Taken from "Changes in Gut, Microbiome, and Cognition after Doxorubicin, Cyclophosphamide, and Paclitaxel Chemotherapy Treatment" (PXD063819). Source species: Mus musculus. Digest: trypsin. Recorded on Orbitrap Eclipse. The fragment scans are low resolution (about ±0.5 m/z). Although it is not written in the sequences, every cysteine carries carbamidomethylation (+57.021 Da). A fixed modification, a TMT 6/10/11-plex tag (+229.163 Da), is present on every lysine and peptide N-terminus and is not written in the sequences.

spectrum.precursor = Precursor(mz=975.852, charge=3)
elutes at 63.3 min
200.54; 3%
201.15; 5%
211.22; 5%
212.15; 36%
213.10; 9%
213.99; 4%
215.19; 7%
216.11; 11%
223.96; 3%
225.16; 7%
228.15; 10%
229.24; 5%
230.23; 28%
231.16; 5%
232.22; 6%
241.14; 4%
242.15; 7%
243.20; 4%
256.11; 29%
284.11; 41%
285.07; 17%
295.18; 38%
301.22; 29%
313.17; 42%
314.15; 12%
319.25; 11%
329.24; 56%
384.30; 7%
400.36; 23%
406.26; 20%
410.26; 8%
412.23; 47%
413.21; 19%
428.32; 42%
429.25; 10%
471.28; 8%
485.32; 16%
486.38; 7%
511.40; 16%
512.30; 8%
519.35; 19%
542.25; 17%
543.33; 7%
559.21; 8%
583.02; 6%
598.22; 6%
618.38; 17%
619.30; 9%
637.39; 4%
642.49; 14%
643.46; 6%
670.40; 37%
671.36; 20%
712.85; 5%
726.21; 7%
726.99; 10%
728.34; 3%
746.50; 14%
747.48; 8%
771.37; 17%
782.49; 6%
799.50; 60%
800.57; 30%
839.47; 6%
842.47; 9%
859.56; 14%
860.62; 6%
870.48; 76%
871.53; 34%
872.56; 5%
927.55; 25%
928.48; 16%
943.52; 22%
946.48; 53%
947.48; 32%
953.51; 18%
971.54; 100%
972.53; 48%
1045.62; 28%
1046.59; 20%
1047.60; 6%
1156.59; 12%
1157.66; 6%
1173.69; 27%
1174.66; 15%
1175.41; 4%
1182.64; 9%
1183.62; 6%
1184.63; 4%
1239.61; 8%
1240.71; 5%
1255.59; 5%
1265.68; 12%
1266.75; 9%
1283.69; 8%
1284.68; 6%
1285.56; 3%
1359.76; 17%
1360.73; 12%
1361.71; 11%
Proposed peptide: VVGGQEATPNTWPWQVSLQVLSSGR
Confidence: 0.99
Could also be: none found
Molecular formula: C128[13C]4H206N35[15N]O39; Explained intensity: 62%; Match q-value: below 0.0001; Order not fixed by the main ion series: P9-N10, W12-P13, G24-R25
Peak identities:
971.54,b_8
870.48,b_7
799.50,b_6
329.24,b_1
946.48,y_9
972.53,b_8 iso1
428.32,b_2
670.40,b_5
871.53,b_7 iso1
947.48,y_9 iso1
800.57,b_6 iso1
1045.62,y_10
1173.69,y_11
400.36,a_2
943.52,a_8
1046.59,y_10 iso1
406.26,y_4
671.36,b_5 iso1
519.35,y_5
953.51,b_8-H2O
542.25,b_4
1359.76,y_12
618.38,y_6
485.32,b_3
1174.66,y_11 iso1
642.49,b_11++ or a_5
746.50,y_7
859.56,y_8
1265.68,b_11-H2O
1360.73,y_12 iso1
1156.59,y_11-NH3
319.25,y_3
429.25,b_2 iso1
842.47,y_8-NH3 or a_7
1182.64,b_10
1266.75,b_11-H2O iso1
619.30,y_6 iso1
1283.69,b_11
410.26,b_2-H2O
747.48,y_7 iso1
543.33,b_4 iso1
486.38,b_3 iso1
1284.68,b_11 iso1
860.62,y_8 iso1
232.22,y_2
1157.66,y_11-NH3 iso1
782.49,b_6-NH3